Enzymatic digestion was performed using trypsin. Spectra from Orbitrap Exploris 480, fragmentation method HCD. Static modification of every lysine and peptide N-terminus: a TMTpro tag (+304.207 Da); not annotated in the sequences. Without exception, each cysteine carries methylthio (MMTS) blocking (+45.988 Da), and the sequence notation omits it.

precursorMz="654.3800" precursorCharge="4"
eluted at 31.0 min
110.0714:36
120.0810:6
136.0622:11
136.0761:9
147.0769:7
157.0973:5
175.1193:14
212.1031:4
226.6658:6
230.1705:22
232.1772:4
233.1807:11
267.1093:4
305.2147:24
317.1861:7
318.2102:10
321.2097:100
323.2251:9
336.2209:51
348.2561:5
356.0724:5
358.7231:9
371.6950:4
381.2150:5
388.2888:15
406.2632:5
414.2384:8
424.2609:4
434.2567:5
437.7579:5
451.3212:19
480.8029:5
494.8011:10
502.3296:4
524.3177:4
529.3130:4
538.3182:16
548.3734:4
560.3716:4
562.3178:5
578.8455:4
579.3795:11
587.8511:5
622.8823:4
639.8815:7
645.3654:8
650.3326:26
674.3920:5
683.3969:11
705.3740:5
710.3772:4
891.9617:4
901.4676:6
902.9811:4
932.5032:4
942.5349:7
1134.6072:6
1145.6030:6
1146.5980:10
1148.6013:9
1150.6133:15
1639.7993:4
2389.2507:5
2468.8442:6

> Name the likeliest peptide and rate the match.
{"ETDPVKSPPLPEHQK": "99%"}

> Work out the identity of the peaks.
451.32 y1; 579.38 y2; 358.72 y3++; 942.53 y5; 434.26 b1; 650.33 b3; 639.88 b6++; 683.40 b7++; 414.24 y4-H2O++; 674.39 b7-H2O++; 406.26 a1; 110.07 H immonium; 305.21 intact tag

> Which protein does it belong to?
Chromosome alignment-maintaining phosphoprotein 1 (CHAMP1, Q96JM3), residues 102 to 116.

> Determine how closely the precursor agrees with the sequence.
The calculated value is m/z 654.3810, and the resulting error is -1.5 ppm.

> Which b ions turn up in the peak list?
b1, b3, b6 and b7.

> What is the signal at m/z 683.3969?
Identity of m/z 683.3969: b7++ - the first 7 residues (ETDPVKS), charge 2+.